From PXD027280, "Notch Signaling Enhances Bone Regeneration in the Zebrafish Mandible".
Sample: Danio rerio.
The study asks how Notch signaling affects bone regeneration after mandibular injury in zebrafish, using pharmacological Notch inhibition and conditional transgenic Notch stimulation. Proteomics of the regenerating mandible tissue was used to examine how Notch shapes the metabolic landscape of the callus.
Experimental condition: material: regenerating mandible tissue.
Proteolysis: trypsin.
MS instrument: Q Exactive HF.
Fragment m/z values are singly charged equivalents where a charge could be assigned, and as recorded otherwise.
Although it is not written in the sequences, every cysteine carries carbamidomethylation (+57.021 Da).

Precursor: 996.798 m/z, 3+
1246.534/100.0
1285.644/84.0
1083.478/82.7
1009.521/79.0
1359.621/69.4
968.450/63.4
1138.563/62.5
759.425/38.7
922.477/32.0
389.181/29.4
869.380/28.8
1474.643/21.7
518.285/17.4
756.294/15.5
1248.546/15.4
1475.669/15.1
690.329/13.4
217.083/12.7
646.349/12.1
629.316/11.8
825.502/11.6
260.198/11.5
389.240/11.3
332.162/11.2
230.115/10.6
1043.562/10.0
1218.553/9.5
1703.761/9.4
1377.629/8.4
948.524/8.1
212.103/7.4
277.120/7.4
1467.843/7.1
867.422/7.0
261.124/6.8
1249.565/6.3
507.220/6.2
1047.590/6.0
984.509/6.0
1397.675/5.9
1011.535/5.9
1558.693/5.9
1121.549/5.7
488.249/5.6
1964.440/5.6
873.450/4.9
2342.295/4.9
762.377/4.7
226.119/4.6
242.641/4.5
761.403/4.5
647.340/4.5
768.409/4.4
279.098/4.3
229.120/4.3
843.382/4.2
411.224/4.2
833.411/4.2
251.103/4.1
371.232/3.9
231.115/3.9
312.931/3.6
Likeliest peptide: (-17.03)-QESYQHIVDYIDTQFESYLQEELK
Est. probability: 99%
Modifications: cyclisation to pyroglutamate on the N-terminus
Theoretical neutral mass: 2987.3713 Da
Cleavages seen: 16 of 23
Protein: Septin (septin10, Q568B3)
Location: 112-135
Organism: Danio rerio
Neutral mass: 2987.372 Da
Stretches of unproven order: Q1-H6, T13-Q14, L23-K24
Annotated peaks: 212.103 internal TQ-H2O, 217.083 internal ES, 229.120 internal ID, 230.115 internal TQ, 251.103 internal SY, 260.198 y2, 277.120 internal FE, 279.098 internal DY, 371.232 y3-H2O, 389.240 y3, 518.285 y4, 629.316 y5-NH3, 646.349 y5, 756.294 b6, 759.425 y6, 843.382 b14-H2O^2, 869.380 b7, 922.477 y7, 968.450 b8, 1009.521 y8, 1083.478 b9, 1121.549 y9-NH3, 1138.563 y9, 1246.534 b10, 1285.644 y10, 1359.621 b11, 1474.643 b12, 1558.693 b13-NH3, 1703.761 b14